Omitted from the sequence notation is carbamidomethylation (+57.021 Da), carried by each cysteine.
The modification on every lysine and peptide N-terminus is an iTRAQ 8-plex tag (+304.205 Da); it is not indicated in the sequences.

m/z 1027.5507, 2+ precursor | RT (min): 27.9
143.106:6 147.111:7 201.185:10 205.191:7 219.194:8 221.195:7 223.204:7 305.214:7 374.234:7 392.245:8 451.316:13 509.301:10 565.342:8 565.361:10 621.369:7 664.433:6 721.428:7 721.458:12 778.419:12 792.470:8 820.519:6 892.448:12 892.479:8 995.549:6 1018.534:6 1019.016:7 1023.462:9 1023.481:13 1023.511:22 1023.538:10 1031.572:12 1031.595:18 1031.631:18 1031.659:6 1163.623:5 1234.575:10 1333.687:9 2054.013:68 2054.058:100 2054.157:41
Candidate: SGSLENMPNVGVNK [high, 99%]
Modifications: only the fixed ones | Molecular formula: C73[13C]14H148N24[15N]2O28S | Backbone bonds with an ion: 9 of 13 | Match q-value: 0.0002 | Observed mass: 2053.087 Da | Order not fixed by the main ion series: G2-E5, P8-N9
Peak annotations:
143.106 6 ?
147.111 7 ?
201.185 10 ?
205.191 7 ?
219.194 8 ?
221.195 7 ?
223.204 7 ?
305.214 7 cleaved tag
374.234 7 ?
392.245 8 b1
451.316 13 y1
509.301 10 ?
565.342 8 ?
565.361 10 y2
621.369 7 ?
664.433 6 y3
721.428 7 ?
721.458 12 y4
778.419 12 b5
792.470 8 ?
820.519 6 y5
892.448 12 ?
892.479 8 b6
995.549 6 ?
1018.534 6 ?
1019.016 7 ?
1023.462 9 ?
1023.481 13 ?
1023.511 22 b7
1023.538 10 ?
1031.572 12 ?
1031.595 18 ?
1031.631 18 y7
1031.659 6 ?
1163.623 5 ?
1234.575 10 ?
1333.687 9 b10
2054.013 68 ?
2054.058 100 ?
2054.157 41 ?

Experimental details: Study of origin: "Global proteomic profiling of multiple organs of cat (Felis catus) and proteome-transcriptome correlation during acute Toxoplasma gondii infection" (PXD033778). The biological material was derived from Felis catus. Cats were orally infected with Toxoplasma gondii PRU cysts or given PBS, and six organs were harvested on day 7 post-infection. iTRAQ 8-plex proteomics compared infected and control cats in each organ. Conditions of this sample: time: 7 days post-infection. Digestion: trypsin. Recorded on TripleTOF 5600.